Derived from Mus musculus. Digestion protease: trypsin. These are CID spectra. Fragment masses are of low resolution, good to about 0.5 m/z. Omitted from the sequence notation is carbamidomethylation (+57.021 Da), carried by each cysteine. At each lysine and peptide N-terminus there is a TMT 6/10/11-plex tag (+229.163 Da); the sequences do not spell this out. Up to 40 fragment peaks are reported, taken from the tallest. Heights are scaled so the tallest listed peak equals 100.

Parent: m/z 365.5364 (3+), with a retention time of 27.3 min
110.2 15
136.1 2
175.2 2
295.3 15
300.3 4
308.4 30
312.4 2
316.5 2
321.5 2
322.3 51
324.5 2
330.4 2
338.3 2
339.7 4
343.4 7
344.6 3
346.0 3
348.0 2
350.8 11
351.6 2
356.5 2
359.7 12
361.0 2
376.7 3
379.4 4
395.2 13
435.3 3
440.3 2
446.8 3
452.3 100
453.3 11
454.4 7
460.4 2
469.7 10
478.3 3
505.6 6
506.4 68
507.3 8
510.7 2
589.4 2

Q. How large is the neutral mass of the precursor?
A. 1093.587 Da, obtained as 3 × (m/z − 1.00728).

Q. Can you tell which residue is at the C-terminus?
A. Arginine, symbol R.

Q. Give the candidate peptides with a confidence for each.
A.
1) LYHGGYR, 0.99

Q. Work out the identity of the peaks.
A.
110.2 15 Imm-H
136.1 2 Imm-Y
175.2 2 y(1)
295.3 15 y(5)(2+)
300.3 4 n/a
308.4 30 n/a
312.4 2 n/a
316.5 2 n/a
321.5 2 n/a
322.3 51 b(3)(2+)
324.5 2 n/a
330.4 2 n/a
338.3 2 n/a
339.7 4 n/a
343.4 7 b(1)
344.6 3 n/a
346.0 3 n/a
348.0 2 n/a
350.8 11 b(4)(2+)
351.6 2 n/a
356.5 2 n/a
359.7 12 precursor-18(3+)
361.0 2 n/a
376.7 3 y(6)(2+)
379.4 4 b(5)(2+)
395.2 13 y(3)
435.3 3 n/a
440.3 2 n/a
446.8 3 n/a
452.3 100 y(4)
453.3 11 y(4)+i
454.4 7 n/a
460.4 2 n/a
469.7 10 n/a
478.3 3 a(2)
505.6 6 n/a
506.4 68 b(2)
507.3 8 b(2)+i
510.7 2 n/a
589.4 2 y(5)

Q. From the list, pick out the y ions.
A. y1, y3, y4, y5 and y6.